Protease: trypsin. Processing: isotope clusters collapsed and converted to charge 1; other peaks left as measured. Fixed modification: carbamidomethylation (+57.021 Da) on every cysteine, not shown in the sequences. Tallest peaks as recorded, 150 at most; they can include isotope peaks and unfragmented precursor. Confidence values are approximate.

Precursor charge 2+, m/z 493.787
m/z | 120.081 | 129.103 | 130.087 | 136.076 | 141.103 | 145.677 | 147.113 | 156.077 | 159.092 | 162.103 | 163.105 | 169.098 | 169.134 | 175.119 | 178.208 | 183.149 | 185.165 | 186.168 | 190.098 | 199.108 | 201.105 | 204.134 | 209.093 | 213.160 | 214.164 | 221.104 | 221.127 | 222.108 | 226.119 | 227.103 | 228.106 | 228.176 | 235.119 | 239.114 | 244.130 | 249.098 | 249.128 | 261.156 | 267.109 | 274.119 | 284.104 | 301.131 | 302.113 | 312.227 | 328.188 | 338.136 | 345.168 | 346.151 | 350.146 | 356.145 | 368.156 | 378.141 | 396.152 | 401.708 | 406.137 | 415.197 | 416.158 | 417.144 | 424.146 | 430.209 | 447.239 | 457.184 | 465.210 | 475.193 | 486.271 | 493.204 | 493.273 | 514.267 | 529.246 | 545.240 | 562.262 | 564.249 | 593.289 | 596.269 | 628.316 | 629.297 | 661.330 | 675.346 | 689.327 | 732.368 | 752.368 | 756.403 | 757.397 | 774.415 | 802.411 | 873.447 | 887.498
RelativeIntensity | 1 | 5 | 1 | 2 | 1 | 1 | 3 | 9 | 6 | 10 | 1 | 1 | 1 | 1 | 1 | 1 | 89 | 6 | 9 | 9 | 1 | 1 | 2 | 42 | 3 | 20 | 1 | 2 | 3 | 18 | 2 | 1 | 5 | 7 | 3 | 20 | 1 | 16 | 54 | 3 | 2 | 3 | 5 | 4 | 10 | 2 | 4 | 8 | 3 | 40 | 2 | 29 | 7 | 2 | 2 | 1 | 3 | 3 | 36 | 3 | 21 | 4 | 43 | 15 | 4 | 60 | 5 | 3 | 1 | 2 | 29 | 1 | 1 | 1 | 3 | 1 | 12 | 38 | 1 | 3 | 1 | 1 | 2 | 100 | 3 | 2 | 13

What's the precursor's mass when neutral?
Applying (m/z − 1.00728) × 2 yields 985.559 Da.

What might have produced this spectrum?
VIVIDWNK
Estimated confidence: 0.99

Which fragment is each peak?
129.10 -> y1-H2O, 130.09 -> y1-NH3, 147.11 -> y1, 159.09 -> W immonium, 185.17 -> a2, 186.17 -> a2 13C, 213.16 -> b2, 214.16 -> b2 13C, 244.13 -> y2-NH3, 261.16 -> y2, 274.12 -> internal DW-CO, 301.13 -> internal WN, 302.11 -> internal DW, 312.23 -> b3, 328.19 -> internal VID, 415.20 -> internal IDW, 416.16 -> internal DWN, 430.21 -> y3-NH3, 447.24 -> y3, 514.27 -> internal VIDW, 545.24 -> y4-NH3, 562.26 -> y4, 675.35 -> y5, 756.40 -> y6-H2O, 774.42 -> y6, 887.50 -> y7